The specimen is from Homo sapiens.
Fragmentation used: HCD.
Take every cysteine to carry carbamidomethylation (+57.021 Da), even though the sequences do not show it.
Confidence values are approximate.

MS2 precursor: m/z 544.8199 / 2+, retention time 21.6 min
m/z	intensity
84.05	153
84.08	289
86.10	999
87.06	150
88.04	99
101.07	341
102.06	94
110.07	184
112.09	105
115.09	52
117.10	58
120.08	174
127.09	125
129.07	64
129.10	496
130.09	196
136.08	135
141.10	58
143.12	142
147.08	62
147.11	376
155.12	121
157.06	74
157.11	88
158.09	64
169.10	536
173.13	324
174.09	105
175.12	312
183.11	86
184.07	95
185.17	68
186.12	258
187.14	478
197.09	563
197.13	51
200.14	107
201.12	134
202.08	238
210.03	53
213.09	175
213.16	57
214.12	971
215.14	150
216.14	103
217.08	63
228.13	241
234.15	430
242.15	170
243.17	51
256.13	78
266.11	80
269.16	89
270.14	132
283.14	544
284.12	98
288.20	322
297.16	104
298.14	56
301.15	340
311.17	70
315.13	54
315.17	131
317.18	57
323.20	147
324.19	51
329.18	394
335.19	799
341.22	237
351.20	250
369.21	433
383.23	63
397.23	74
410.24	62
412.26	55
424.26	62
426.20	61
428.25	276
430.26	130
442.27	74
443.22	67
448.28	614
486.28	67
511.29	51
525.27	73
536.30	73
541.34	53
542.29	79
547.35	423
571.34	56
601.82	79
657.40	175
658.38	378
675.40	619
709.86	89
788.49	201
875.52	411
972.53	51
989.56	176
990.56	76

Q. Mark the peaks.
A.
147.11	y1 +K
234.15	y2 +S
335.19	y3 +T
448.28	y4 +L
547.35	y5 +V
675.40	y6 +Q
788.49	y7 +I
875.52	y8 +S
989.56	y9 +N
214.12	b2 +VN
301.15	b3 +S
542.29	b5 +IQ
129.10	y1-H2O
130.09	y1-NH3
216.14	y2-H2O
317.18	y3-H2O
430.26	y4-H2O
657.40	y6-H2O
658.38	y6-NH3
972.53	y9-NH3
486.28	y9-H2O++
197.09	b2-NH3
283.14	b3-H2O
525.27	b5-NH3
186.12	a2
173.13	internal SI-CO
174.09	internal NS-CO
183.11	internal SI-H2O
184.07	internal NS-H2O
185.17	internal VL-CO
187.14	internal LT-CO
197.13	internal LT-H2O
200.14	internal QV-CO
201.12	internal SI
202.08	internal NS
213.16	internal VL
215.14	internal LT
228.13	internal QV
242.15	internal IQ
297.16	internal NSI-H2O
311.17	internal SIQ-H2O
315.17	internal NSI
329.18	internal SIQ
341.22	internal IQV
428.25	internal SIQV
442.27	internal QVLT
443.22	internal NSIQ
84.05	Imm-Q-NH3
84.08	Imm-K-NH3
86.10	Imm-L/I
87.06	Imm-N
101.07	Imm-Q

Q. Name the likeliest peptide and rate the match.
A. VNSIQVLTSK (prob. 0.99)

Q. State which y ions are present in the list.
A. y1, y2, y3, y4, y5, y6, y7, y8 and y9.

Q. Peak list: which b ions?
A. b2, b3 and b5.